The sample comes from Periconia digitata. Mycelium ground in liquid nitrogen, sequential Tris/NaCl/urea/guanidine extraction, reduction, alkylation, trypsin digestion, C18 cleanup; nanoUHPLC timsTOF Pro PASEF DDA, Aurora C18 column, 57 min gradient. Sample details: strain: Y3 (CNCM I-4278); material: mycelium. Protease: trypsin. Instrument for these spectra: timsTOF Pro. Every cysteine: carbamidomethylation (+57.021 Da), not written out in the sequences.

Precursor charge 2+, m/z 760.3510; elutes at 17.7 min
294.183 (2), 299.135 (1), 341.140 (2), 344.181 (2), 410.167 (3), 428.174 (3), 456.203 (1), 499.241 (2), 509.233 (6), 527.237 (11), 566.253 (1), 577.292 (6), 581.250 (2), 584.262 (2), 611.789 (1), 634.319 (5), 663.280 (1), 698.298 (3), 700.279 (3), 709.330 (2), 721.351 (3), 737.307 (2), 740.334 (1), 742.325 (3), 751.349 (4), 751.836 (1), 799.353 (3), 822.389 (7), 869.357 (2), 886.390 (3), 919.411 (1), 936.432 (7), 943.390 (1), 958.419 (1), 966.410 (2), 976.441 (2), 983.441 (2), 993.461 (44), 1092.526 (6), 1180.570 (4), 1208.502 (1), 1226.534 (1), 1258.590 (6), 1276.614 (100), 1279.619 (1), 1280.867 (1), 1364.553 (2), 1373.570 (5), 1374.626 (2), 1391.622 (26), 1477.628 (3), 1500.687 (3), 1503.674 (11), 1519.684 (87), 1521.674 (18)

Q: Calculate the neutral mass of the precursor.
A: Subtract 1.00728 from the m/z and multiply the result by 2: 1518.687 Da.

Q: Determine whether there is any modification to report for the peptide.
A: No, none to report.

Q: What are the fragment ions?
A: {"y13": 1276.61, "precursor": 1519.68, "y10": 993.46, "y14": 1391.62, "b6": 527.24, "y8": 822.39, "y9": 936.43, "y13-H2O": 1258.59, "b6-H2O": 509.23, "y5": 577.29, "y11": 1092.53, "y6": 634.32, "b15": 1373.57, "precursor-H2O^2+": 751.35, "b5": 428.17, "y7": 721.35, "b8": 698.30, "b10": 886.39, "b5-H2O": 410.17, "b9": 799.35, "b7": 584.26, "b4": 341.14, "y10-NH3": 976.44, "y14-NH3": 1374.63, "y2": 294.18, "b10-NH3": 869.36, "b7-H2O": 566.25, "b14": 1226.53, "y9-NH3": 919.41, "precursor-NH3^2+": 751.84, "b14-H2O": 1208.50, "b11": 943.39}

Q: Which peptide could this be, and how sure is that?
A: GADPSVGNTSGPADFK - very strong

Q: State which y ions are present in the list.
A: y2, y5, y6, y7, y8, y9, y10, y11, y13 and y14.